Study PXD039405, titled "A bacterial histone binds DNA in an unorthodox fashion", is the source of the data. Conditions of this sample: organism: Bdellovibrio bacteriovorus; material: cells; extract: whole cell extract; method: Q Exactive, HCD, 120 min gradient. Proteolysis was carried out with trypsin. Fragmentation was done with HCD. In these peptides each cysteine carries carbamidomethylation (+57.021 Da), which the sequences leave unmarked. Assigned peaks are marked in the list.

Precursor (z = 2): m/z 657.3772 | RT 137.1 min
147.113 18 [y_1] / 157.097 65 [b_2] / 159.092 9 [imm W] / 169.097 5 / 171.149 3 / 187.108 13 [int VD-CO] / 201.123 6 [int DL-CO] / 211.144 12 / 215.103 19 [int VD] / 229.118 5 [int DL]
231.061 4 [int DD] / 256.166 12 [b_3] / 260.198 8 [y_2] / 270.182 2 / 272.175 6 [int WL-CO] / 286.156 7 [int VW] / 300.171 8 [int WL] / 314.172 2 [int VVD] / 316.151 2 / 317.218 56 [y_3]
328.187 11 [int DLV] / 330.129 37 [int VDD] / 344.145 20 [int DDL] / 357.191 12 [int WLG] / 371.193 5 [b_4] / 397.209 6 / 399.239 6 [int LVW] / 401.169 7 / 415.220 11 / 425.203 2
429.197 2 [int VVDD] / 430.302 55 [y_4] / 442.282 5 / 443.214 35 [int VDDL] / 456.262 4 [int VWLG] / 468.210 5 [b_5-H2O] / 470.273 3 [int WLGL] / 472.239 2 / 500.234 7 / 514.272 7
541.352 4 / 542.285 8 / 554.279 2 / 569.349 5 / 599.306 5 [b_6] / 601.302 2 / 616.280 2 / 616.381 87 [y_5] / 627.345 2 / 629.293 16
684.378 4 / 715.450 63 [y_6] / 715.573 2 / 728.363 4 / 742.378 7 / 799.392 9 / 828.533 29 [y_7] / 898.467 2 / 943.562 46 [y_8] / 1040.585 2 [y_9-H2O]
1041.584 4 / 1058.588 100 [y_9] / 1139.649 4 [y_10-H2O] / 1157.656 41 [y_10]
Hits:
1) GVVDDLVWLGLK (confidence 99%)
Modifications: none; Chemical formula: C62H100N14O17; Precursor error: +0.6 ppm; Matched intensity: 85%; Bonds covered: 10 of 11; From protein: Glutamate--tRNA ligase (gltX, Q6MKR6); Organism: Bdellovibrio bacteriovorus; Neutral mass: 1312.740 Da; Order taken from the database: G1-V2